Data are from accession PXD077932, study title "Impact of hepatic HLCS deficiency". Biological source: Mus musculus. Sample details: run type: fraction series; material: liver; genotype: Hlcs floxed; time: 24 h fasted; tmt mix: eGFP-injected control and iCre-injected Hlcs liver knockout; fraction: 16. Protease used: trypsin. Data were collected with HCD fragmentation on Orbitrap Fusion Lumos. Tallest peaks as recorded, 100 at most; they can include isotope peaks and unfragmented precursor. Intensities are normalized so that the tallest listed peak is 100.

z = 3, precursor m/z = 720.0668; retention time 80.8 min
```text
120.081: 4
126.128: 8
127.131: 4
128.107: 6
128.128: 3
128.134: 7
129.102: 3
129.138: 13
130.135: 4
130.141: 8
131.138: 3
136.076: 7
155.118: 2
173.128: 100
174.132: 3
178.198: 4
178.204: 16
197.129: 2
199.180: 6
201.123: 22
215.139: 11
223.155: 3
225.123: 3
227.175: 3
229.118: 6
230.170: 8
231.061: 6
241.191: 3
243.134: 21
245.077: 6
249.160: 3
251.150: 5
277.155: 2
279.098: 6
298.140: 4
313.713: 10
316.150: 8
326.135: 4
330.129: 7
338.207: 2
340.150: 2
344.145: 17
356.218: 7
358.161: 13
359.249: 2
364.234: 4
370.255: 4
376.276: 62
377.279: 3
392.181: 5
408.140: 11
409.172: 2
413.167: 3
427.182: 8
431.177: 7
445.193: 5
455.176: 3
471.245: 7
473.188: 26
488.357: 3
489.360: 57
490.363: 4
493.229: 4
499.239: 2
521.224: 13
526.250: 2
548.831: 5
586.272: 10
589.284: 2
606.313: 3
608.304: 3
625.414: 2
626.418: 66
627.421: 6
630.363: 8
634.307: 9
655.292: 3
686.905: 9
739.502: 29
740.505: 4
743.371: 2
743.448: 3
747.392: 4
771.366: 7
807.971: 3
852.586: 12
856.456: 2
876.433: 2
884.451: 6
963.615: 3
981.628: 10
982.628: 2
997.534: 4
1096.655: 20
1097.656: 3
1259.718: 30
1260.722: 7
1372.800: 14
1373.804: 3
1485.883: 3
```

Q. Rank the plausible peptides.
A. TVDDLEIIYDELLHIK[TMT6plex] (prob. 0.99)

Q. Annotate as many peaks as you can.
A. 126.128: tag reporter, 127.131: tag reporter, 128.128: tag reporter, 128.134: tag reporter, 129.138: tag reporter, 130.135: tag reporter, 130.141: tag reporter, 131.138: tag reporter, 136.076: immonium Y, 173.128: a2, 174.132: a2 13C, 199.180: internal II-CO, 201.123: b2, 215.139: internal LE-CO, 223.155: internal LH-CO, 225.123: internal LE-H2O, 227.175: internal II, 229.118: internal DL, 230.170: tag ion, 231.061: internal DD, 243.134: internal LE, 245.077: internal DE, 249.160: internal IY-CO, 251.150: internal LH, 277.155: internal IY, 279.098: internal YD, 298.140: b3-H2O, 313.713: y3²⁺, 316.150: b3, 330.129: internal VDD, 338.207: internal LEI-H2O, 340.150: internal DLE-H2O, 344.145: internal DDL, 356.218: internal LEI, 358.161: internal DLE, 359.249: y1-NH3, 364.234: internal LLH, 370.255: y4²⁺, 376.276: y1, 377.279: y1 13C, 392.181: internal IYD, 408.140: internal YDE, 413.167: b4-H2O, 431.177: b4, 471.245: internal DLEI, 473.188: internal DDLE, 489.360: y2, 490.363: y2 13C, 521.224: internal IYDE, 526.250: b5-H2O, 548.831: y7²⁺, 626.418: y3, 627.421: y3 13C, 630.363: y8²⁺, 655.292: b6-H2O, 686.905: y9²⁺, 739.502: y4, 740.505: y4 13C, 743.448: y10²⁺, 807.971: y11²⁺, 852.586: y5, 963.615: y6-H2O, 981.628: y6, 982.628: y6 13C, 1096.655: y7, 1097.656: y7 13C, 1259.718: y8, 1260.722: y8 13C, 1372.800: y9, 1373.804: y9 13C, 1485.883: y10

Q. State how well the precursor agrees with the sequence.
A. Calc. m/z 720.0663, error +0.6 ppm.

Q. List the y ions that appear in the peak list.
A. y1, y2, y3, y4, y5, y6, y7, y8, y9, y10 and y11.